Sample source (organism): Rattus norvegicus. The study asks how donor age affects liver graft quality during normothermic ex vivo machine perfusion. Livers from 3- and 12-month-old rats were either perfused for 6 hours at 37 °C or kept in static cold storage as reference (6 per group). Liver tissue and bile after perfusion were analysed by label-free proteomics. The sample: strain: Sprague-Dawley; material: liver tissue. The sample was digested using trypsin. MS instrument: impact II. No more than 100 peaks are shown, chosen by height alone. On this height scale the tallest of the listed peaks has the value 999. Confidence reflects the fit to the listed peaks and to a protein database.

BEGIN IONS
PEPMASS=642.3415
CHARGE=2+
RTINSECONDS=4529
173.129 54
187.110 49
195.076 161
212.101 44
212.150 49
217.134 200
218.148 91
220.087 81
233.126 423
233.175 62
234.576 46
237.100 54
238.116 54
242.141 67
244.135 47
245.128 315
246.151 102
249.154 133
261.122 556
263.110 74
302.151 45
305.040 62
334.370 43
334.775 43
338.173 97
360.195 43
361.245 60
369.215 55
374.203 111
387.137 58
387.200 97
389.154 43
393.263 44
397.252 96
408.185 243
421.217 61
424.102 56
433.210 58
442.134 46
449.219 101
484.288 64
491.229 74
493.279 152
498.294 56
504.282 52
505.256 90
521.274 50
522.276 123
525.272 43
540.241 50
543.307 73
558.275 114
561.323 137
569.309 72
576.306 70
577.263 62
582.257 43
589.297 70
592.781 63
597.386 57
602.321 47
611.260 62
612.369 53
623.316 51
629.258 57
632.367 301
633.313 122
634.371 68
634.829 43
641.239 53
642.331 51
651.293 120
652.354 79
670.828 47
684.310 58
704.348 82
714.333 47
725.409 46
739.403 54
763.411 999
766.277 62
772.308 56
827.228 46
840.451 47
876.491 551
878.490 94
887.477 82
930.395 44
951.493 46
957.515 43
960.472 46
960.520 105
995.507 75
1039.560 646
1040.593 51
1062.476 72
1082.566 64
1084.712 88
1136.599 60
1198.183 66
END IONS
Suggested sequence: FPYLMATLTAR, probability 0.99
Mods: none; Formula: C60H94N14O15S; Calculated mass: 1282.6744 Da; Intensity explained: 37%; Cleavages seen: 7 of 10; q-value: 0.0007; Organism: Rattus norvegicus; Residues whose order the peaks leave open: T7-T9, A10-R11
Explained peaks:
a2: 217.134
b2: 245.128
y2: 246.151
internal PYL: 374.203
b3: 408.185
a4: 493.279
b4: 521.274
y5: 561.323
y6: 632.367
y7: 763.411
y8: 876.491
y9: 1039.560
y10: 1136.599